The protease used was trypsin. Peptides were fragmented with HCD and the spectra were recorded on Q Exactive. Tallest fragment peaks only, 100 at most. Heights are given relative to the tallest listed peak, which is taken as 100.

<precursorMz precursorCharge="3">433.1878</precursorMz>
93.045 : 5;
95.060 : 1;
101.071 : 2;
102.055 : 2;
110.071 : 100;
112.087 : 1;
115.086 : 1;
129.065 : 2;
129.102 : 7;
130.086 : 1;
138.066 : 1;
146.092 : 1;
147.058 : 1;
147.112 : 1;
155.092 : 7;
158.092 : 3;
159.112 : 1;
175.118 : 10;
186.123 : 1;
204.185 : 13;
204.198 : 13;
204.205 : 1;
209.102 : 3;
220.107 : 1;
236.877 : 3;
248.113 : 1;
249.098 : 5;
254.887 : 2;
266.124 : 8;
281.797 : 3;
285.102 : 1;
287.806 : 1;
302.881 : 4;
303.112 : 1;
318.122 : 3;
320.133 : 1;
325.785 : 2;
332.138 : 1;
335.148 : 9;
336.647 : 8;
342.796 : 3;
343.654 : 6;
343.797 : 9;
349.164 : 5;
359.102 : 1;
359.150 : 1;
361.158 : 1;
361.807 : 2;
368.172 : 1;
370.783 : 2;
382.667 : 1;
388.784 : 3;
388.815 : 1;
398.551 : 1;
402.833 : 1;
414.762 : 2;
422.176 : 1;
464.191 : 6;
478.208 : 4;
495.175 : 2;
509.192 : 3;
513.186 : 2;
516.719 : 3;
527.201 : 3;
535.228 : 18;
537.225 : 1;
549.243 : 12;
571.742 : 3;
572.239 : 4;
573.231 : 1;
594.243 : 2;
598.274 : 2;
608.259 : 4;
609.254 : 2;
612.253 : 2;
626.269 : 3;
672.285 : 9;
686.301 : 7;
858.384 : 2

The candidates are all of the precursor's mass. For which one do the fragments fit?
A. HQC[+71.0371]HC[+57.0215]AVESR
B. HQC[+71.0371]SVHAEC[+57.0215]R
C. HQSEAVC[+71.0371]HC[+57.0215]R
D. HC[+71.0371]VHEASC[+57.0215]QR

Candidate B. Matching b and y ions: 4 for A, 11 for B, 4 for C and 1 for D.

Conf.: probable, 90%
Peak labels:
imm Q: 101.071
imm E: 102.055
imm H: 110.071
imm R-NH3: 112.087
y1-NH3: 158.092
y1: 175.118
int. HA: 209.102
b2-H2O: 248.113
b2-NH3: 249.098
b2: 266.124
int. QC[+71.0371]: 303.112
y2-NH3: 318.122
y2: 335.148
y5++: 336.647
y3: 464.191
b4-H2O: 509.192
y8++: 516.719
b4: 527.201
y4: 535.228
y9-H2O++: 571.742
y9-NH3++: 572.239
a5: 598.274
b5-H2O: 608.259
b5: 626.269
y5: 672.285
y7: 858.384